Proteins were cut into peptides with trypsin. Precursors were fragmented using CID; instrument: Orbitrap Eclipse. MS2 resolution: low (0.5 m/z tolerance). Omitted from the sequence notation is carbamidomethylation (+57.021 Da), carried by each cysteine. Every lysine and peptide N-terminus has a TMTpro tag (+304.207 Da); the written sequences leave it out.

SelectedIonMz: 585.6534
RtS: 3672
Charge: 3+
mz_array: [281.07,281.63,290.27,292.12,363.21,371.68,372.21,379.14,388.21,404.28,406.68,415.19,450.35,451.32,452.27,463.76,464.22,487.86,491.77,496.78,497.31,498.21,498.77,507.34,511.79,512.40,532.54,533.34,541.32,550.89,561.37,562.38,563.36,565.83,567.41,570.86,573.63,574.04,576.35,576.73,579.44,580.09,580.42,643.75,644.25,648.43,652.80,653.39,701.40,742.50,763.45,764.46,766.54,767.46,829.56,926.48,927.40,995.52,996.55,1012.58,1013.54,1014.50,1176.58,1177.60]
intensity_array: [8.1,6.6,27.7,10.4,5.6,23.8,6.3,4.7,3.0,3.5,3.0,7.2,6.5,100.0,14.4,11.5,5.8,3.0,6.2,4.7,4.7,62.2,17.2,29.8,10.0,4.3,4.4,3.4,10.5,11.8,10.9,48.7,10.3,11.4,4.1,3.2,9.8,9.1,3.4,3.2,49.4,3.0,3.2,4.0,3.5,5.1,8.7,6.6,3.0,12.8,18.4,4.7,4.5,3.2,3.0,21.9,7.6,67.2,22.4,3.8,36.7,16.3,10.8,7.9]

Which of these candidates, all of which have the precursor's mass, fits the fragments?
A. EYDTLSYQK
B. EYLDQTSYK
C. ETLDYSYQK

C - ETLDYSYQK.

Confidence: 99%
Fragment assignments: y1 (451.32), b6-H2O (995.52), b6-H2O++ (498.21), y2 (579.44), y2-NH3 (562.38), b6 (1013.54), a2 or b6++ (507.34), y2++ (290.27), y3++ (371.68), b6-H2O isotope (996.55), b5 (926.48), b4 (763.45), b6 isotope (1014.50), y1 isotope (452.27), y3 (742.50), b5++ (463.76), y2-H2O (561.37), b7 (1176.58), y2-NH3 isotope (563.36), b8++ (652.80), b7 isotope (1177.60), b5 isotope (927.40), y4++ (415.19), b3 (648.43), b4 isotope (764.46), y5++ (496.78), y4 (829.56)